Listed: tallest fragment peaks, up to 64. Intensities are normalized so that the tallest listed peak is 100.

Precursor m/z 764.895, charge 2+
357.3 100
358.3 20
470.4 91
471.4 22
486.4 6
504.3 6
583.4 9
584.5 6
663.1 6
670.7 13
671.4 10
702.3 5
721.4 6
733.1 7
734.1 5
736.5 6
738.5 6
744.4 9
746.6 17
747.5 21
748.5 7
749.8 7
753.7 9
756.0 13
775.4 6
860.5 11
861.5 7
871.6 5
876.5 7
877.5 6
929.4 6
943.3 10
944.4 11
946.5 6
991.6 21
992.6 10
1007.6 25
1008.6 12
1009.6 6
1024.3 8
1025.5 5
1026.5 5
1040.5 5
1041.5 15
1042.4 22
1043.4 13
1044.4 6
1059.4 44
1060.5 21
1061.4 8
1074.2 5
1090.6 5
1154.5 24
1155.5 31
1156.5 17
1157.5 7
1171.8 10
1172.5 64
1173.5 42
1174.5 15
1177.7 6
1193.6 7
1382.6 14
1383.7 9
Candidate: GMFSVM[+15.9949]NYLLPLK (high, 85%); else GM[+15.9949]FSVMNYLLPLK (very low, 10%)
Localization is not certain.
Modified residues: oxidation on M6
Molecular formula: C71H113N15O18S2
Intensity explained: 70%
Bonds covered: 10 of 12
Precursor neutral mass: 1527.775 Da
Peak assignments for the leading candidate: y3 357.3, y4 470.4, b10 1172.5, b9 1059.4, b10 M+1 1173.5, b10-NH3 1155.5, y8 1007.6, b10-H2O 1154.5, b9-NH3 1042.4, y4 M+1 471.4, b9 M+1 1060.5, y3 M+1 358.3, b10-NH3 M+1 1156.5, y6 746.6, b9-H2O 1041.5, b12 1382.6, precursor-H2O^2 756.0, b9-NH3 M+1 1043.4, y8 M+1 1008.6, y7 860.5, y11^2 671.4, b12 M+1 1383.7, y5 583.4, y7 M+1 861.5, y10 1193.6, y12^2 736.5, b8-NH3 929.4, b8 946.5

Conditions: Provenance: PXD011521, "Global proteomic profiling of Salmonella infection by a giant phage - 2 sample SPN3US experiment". Digestion was done with trypsin. The mass spectrometer was LTQ Orbitrap Velos. Low-resolution MS/MS; allow 0.5 m/z on fragment masses.